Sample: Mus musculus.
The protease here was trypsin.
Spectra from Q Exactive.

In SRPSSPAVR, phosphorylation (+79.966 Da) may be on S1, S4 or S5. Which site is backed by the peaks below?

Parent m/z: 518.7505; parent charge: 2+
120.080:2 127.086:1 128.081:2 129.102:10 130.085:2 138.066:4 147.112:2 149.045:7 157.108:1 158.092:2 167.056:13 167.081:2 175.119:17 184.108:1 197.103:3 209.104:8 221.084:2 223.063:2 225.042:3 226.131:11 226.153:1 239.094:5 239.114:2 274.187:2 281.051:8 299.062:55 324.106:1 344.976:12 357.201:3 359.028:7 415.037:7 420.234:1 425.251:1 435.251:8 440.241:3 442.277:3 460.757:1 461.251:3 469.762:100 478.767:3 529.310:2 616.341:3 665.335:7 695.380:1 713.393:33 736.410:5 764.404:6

The site of modification is S1; the peptide is S(+79.97)RPSSPAVR. The signal assigned to y7++ at 357.201, y8++ at 435.251 and y7 at 713.393 is compatible with S1 and not with S4. Placement on S1 fits y7++ at 357.201, y8++ at 435.251 and y7 at 713.393; placement on S5 does not.

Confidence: almost certain
Fragment ions: y1-H2O (157.108) | y1-NH3 (158.092) | y1 (175.119) | b2-H3PO4 (226.131) | y2 (274.187) | b2 (324.106) | y7++ (357.201) | y4-NH3 (425.251) | y8++ (435.251) | y4 (442.277) | p-H3PO4++ (469.762) | y5 (529.310) | y6 (616.341) | b7-H3PO4 (665.335) | y7-H2O (695.380) | y7 (713.393) | b8-H3PO4 (764.404)